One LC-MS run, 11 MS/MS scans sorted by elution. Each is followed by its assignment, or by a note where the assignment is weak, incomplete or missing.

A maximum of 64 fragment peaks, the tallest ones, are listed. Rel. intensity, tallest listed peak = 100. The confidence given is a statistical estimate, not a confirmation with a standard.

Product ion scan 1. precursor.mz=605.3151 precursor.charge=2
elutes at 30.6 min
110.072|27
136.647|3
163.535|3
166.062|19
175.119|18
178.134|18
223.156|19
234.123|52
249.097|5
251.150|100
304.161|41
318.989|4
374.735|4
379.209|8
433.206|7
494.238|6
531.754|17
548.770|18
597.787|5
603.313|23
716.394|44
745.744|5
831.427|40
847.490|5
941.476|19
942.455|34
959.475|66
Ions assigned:
y1+: 175.119
y2+: 304.161
y3+: 433.206
y5+: 603.313
y6+: 716.394
y7+: 831.427
y8+: 959.475
y9++: 548.770
b2+: 251.150
b3+: 379.209
b4+: 494.238
y8-H2O+: 941.476
y8-NH3+: 942.455
a2+: 223.156
H immonium: 110.072
Match: LHQDLAVQ(+0.98)ER
Confidence: very strong, 99%
Alternatives: n/a

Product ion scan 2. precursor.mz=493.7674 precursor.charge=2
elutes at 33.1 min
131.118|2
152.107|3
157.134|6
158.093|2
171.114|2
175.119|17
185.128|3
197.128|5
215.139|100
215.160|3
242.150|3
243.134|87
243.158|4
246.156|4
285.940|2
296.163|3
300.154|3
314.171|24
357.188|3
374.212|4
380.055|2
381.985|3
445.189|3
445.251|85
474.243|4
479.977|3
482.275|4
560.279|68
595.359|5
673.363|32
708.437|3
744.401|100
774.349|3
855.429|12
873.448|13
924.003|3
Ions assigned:
y1+: 175.119
y2+: 246.156
y3+: 374.212
y4+: 445.251
y5+: 560.279
y6+: 673.363
y7+: 744.401
y8+: 873.448
b2+: 243.134
b3+: 314.171
y1-NH3+: 158.093
y3-NH3+: 357.188
y8-H2O+: 855.429
b3-H2O+: 296.163
a2+: 215.139
AL-CO internal: 157.134
AL internal: 185.128
ALD internal: 300.154
Match: LQ(+0.98)ALDAQAR
Confidence: very strong, 99%
Alternatives: n/a

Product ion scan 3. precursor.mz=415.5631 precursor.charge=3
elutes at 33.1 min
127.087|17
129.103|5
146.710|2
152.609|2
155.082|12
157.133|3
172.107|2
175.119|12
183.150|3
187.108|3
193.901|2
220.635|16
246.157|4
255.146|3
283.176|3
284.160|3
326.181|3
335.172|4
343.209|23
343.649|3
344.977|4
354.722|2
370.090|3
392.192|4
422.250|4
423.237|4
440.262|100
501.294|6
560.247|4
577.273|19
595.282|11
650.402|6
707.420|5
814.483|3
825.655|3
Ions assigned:
y1+: 175.119
y2+: 246.157
y3+: 343.209
y3++: 172.107
y4+: 440.262
y4++: 220.635
y6+: 650.402
y7+: 707.420
b2+: 155.082
b7+: 595.282
y3-NH3+: 326.181
y4-H2O+: 422.250
y4-NH3+: 423.237
b5-H2O+: 392.192
b7-H2O+: 577.273
a2+: 127.087
Match: GPPGTQGPLPPAR
Confidence: very strong, 99%
Alternatives: n/a

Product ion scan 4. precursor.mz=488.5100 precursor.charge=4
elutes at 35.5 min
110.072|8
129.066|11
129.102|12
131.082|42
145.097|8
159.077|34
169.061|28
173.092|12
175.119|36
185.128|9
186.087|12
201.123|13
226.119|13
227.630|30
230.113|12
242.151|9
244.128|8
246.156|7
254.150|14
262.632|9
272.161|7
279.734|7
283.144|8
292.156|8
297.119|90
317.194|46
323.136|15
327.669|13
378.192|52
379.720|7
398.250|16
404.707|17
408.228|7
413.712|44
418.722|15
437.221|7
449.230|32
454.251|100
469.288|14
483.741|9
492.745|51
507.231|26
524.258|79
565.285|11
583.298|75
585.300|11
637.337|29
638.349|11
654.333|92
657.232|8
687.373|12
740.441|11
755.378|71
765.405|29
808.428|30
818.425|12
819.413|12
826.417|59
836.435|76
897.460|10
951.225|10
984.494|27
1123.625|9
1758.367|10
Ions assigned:
y1+: 175.119
y2+: 246.156
y3+: 317.194
y4+: 454.251
y4++: 227.630
y5+: 583.298
y5++: 292.156
y6+: 654.333
y6++: 327.669
y7+: 755.378
y7++: 378.192
y8+: 826.417
y8++: 413.712
y9+: 897.460
y9++: 449.230
y10+: 984.494
y10++: 492.745
y4-NH3+: 437.221
y5-H2O+: 565.285
y5-H2O++: 283.144
y8-H2O++: 404.707
y10-H2O++: 483.741
b2-H2O+: 169.061
b3-H2O+: 297.119
b5-H2O+: 524.258
b5-H2O++: 262.632
b6-H2O+: 637.337
b7-H2O+: 765.405
b8-H2O+: 836.435
b8-H2O++: 418.722
a2+: 159.077
AT-CO internal: 145.097
AT internal: 173.092
AL internal: 185.128
GQ internal: 186.087
LS internal: 201.123
AAT-H2O internal: 226.119
SAA internal: 230.113
LQ internal: 242.151
AAT internal: 244.128
ALS-H2O internal: 254.150
ALS internal: 272.161
RLQ internal: 398.250
QARL internal: 469.288
H immonium: 110.072
Match: EGQARLQALSAATAEHAAR
Confidence: very strong, 99%
Alternatives: n/a

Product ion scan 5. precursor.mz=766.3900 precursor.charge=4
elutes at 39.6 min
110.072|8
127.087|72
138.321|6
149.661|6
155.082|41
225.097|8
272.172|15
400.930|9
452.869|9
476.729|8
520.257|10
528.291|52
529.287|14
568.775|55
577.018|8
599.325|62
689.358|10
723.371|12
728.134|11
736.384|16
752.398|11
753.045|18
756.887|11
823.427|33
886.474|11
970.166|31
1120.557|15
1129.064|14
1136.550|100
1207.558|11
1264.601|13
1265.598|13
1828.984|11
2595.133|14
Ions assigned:
y2+: 272.172
y5+: 528.291
y6+: 599.325
y7+: 736.384
y8+: 823.427
y9++: 476.729
y10++: 520.257
y11+: 1136.550
y11++: 568.775
y12+: 1207.558
y13+: 1264.601
y14++: 689.358
y22++: 1129.064
y22+++: 753.045
b2+: 155.082
y22-NH3++: 1120.557
a2+: 127.087
SH internal: 225.097
H immonium: 110.072
y13+ iso1: 1265.598
Match: GPPGTQGPLPPAREESLLGAPSESHAGAQPR selected as M+1
Confidence: weak, 50%
Alternatives: GPPGTQ(+0.98)GPLPPAREESLLGAPSESHAGAQPR, weak, 40%
The 1 Da shift has two readings: isotope or deamidation.

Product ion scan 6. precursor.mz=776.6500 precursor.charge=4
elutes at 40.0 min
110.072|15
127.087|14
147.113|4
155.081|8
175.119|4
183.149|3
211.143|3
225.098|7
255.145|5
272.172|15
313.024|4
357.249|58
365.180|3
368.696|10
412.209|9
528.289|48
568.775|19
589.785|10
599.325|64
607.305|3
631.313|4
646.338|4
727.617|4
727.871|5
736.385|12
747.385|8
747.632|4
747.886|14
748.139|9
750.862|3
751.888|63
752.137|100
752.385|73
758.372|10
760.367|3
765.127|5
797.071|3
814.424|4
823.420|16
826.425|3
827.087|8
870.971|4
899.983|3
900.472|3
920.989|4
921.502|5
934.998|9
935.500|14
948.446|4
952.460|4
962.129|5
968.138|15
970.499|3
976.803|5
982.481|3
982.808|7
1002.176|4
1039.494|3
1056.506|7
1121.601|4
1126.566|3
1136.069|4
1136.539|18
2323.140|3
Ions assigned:
y1+: 175.119
y2+: 272.172
y5+: 528.289
y6+: 599.325
y7+: 736.385
y7++: 368.696
y8+: 823.420
y8++: 412.209
y9+: 952.460
y10+: 1039.494
y11+: 1136.539
y11++: 568.775
y30+++: 1002.176
y30++++: 751.888
y2-NH3+: 255.145
H immonium: 110.072
y30++++ iso1: 752.137
y30++++ iso2: 752.385
Match: (+42.01)-GPPGTQGPLPPAREESLLGAPSESHAGAQPR
Confidence: strong, 90%
Alternatives: n/a

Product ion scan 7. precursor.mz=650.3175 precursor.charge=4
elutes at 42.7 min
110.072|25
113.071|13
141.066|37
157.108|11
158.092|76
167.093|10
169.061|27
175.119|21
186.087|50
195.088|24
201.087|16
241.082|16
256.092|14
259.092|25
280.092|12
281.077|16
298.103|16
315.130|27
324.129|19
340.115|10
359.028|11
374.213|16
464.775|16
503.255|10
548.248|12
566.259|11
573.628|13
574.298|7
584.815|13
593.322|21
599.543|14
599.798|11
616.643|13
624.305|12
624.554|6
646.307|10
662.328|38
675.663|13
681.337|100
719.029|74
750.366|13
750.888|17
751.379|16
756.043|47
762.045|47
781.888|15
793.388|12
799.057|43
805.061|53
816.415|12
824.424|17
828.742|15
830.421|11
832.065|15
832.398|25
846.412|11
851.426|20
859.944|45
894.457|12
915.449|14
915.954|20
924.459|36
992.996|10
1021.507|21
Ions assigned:
y1+: 175.119
y3+: 374.213
y4+: 503.255
y7++: 464.775
y9++: 593.322
y11++: 750.888
y12++: 824.424
y13++: 859.944
y13+++: 573.628
y14++: 924.459
y14+++: 616.643
y15++: 992.996
y15+++: 662.328
y16++: 1021.507
y16+++: 681.337
y17+++: 719.029
y18+++: 762.045
y19+++: 805.061
y20+++: 828.742
b2+: 186.087
b3+: 315.130
y1-H2O+: 157.108
y9-NH3++: 584.815
y13-NH3++: 851.426
y14-H2O++: 915.449
y14-NH3++: 915.954
b2-NH3+: 169.061
b3-NH3+: 298.103
a2+: 158.092
GH-CO internal: 167.093
GH internal: 195.088
AE internal: 201.087
EE-H2O internal: 241.082
EE internal: 259.092
GHE internal: 324.129
H immonium: 110.072
Match: NAEELGHEAFWEQELRREQAR
Confidence: very strong, 99%
Alternatives: n/a

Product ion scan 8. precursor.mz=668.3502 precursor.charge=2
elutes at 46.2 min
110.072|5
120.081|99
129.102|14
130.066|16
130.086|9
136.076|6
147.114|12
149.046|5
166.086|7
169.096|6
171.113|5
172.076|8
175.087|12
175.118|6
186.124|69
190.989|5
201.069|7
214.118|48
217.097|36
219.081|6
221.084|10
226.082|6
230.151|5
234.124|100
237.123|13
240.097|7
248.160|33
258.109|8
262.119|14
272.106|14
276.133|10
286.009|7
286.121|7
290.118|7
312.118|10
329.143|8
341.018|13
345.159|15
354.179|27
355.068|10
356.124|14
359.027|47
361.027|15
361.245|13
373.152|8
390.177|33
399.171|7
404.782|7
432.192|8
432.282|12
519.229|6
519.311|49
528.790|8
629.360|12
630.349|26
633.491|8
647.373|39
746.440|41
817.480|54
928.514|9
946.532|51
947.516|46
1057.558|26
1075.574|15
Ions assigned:
y1+: 147.114
y2+: 248.160
y3+: 361.245
y4+: 432.282
y5+: 519.311
y6+: 647.373
y7+: 746.440
y8+: 817.480
y9+: 946.532
b2+: 262.119
b3+: 390.177
y1-H2O+: 129.102
y1-NH3+: 130.086
y2-H2O+: 230.151
y6-H2O+: 629.360
y6-NH3+: 630.349
y9-H2O+: 928.514
y10-NH3+: 1057.558
y10-H2O++: 528.790
b3-NH3+: 373.152
a2+: 234.124
AV internal: 171.113
QQ(+0.98) internal: 258.109
FQ internal: 276.133
QQ(+0.98)A internal: 329.143
F immonium: 120.081
Match: NFQQ(+0.98)AVQSALTK
Confidence: very strong, 99%
Alternatives: n/a

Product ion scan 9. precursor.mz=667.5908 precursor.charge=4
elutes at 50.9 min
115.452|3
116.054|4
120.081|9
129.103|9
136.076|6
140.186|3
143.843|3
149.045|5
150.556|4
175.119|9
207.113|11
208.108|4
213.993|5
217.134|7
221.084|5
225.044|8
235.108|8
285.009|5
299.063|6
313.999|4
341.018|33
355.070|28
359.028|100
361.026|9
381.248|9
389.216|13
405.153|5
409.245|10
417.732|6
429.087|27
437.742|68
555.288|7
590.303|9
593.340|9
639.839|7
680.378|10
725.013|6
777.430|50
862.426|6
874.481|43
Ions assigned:
y1+: 175.119
y5+: 593.340
y6+: 680.378
y7+: 777.430
y7++: 389.216
y8+: 874.481
y8++: 437.742
b10++: 590.303
b11++: 639.839
F immonium: 120.081
Match: KVRPFSMFDAVDQSNAPPSFGTLR
Confidence: strong, 90%
Alternatives: n/a

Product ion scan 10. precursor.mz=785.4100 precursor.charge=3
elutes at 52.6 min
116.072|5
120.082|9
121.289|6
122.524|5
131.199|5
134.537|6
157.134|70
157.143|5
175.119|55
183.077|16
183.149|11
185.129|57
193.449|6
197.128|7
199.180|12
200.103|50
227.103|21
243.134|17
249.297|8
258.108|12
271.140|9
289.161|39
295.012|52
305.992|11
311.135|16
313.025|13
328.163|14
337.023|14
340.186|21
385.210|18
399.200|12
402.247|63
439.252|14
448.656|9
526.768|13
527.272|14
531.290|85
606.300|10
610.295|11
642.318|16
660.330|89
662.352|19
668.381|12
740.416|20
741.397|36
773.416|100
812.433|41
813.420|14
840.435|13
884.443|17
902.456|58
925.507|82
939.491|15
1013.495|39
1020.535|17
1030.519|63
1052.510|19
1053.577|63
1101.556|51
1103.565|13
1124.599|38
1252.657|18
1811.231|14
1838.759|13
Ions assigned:
y1+: 175.119
y2+: 289.161
y3+: 402.247
y4+: 531.290
y5+: 660.330
y6+: 773.416
y7+: 902.456
y8+: 1030.519
y9+: 1101.556
y18++: 1020.535
b2+: 185.129
b4+: 385.210
b7+: 741.397
b8+: 812.433
b9+: 925.507
b10+: 1053.577
b11+: 1124.599
b12+: 1252.657
b13++: 662.352
y5-H2O+: 642.318
y7-H2O+: 884.443
y8-NH3+: 1013.495
y10-H2O++: 606.300
a2+: 157.134
QA internal: 200.103
LE internal: 243.134
QE internal: 258.108
AQA internal: 271.140
QAQ internal: 328.163
QAQA internal: 399.200
Match: ALEAAERALQAQAQELEELNR selected as M+1
Confidence: strong, 90%
Alternatives: n/a

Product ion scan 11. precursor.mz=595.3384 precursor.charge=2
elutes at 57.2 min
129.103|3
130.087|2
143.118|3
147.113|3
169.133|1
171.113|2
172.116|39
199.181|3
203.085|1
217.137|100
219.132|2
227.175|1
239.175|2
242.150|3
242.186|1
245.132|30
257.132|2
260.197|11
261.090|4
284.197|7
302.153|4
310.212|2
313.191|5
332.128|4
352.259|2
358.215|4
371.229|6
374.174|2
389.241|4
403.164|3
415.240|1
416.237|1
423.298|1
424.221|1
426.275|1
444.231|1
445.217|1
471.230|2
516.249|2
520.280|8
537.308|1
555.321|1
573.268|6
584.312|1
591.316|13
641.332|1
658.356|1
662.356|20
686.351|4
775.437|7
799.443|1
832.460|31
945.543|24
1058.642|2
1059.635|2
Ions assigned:
y1+: 147.113
y2+: 260.197
y3+: 389.241
y4+: 520.280
y5+: 591.316
y6+: 662.356
y7+: 775.437
y8+: 832.460
y9+: 945.543
b2+: 245.132
b3+: 358.215
b4+: 415.240
y1-H2O+: 129.103
y1-NH3+: 130.087
y2-H2O+: 242.186
y3-H2O+: 371.229
a2+: 217.137
LG-CO internal: 143.118
LG internal: 171.113
LL-CO internal: 199.181
AM internal: 203.085
LL internal: 227.175
GLA internal: 242.150
ME internal: 261.090
LLG internal: 284.197
AME internal: 332.128
MEL internal: 374.174
AAME internal: 403.164
Match: MLLGLAAMELK
Confidence: very strong, 99%
Alternatives: n/a

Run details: The sample is from Homo sapiens. The digestion used trypsin. Fragmentation used: HCD.